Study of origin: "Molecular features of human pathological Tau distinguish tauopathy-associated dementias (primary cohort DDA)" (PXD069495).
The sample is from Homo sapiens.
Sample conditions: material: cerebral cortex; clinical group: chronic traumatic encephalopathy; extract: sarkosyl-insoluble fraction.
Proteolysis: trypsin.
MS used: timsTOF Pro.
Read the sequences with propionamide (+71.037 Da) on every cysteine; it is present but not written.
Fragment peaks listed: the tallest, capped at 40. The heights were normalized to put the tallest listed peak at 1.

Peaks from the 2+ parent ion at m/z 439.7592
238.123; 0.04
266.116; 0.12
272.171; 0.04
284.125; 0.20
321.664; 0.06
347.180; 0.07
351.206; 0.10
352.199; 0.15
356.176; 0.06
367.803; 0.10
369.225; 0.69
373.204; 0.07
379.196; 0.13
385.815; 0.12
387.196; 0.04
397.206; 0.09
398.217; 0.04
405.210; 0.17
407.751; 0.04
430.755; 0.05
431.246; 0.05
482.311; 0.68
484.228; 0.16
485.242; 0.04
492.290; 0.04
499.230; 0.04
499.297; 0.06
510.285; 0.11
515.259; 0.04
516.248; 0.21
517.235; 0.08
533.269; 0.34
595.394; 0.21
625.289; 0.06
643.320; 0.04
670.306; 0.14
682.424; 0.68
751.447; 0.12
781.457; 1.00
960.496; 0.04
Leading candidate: DAPLLPPR (95%)
Modifications: none; Elemental formula: C40H67N11O11; Precursor mass error: +1.9 ppm; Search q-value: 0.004; Source protein: Adhesion G protein-coupled receptor L3 (ADGRL3, Q9HAR2); Residues: 1304-1311; Species: Homo sapiens; Measured neutral mass: 877.504 Da; Cleavage: one end was not made by the enzyme
Assignments:
238.123; 0.04 = n/a
266.116; 0.12 = b3-18
272.171; 0.04 = y2
284.125; 0.20 = b3
321.664; 0.06 = n/a
347.180; 0.07 = n/a
351.206; 0.10 = n/a
352.199; 0.15 = y3-17
356.176; 0.06 = n/a
367.803; 0.10 = n/a
369.225; 0.69 = y3
373.204; 0.07 = n/a
379.196; 0.13 = b4-18
385.815; 0.12 = n/a
387.196; 0.04 = n/a
397.206; 0.09 = b4
398.217; 0.04 = n/a
405.210; 0.17 = n/a
407.751; 0.04 = n/a
430.755; 0.05 = precursor-18^2+
431.246; 0.05 = precursor-17^2+
482.311; 0.68 = y4
484.228; 0.16 = n/a
485.242; 0.04 = n/a
492.290; 0.04 = b5-18
499.230; 0.04 = n/a
499.297; 0.06 = n/a
510.285; 0.11 = b5
515.259; 0.04 = n/a
516.248; 0.21 = n/a
517.235; 0.08 = n/a
533.269; 0.34 = n/a
595.394; 0.21 = y5
625.289; 0.06 = n/a
643.320; 0.04 = n/a
670.306; 0.14 = n/a
682.424; 0.68 = n/a
751.447; 0.12 = n/a
781.457; 1.00 = n/a
960.496; 0.04 = n/a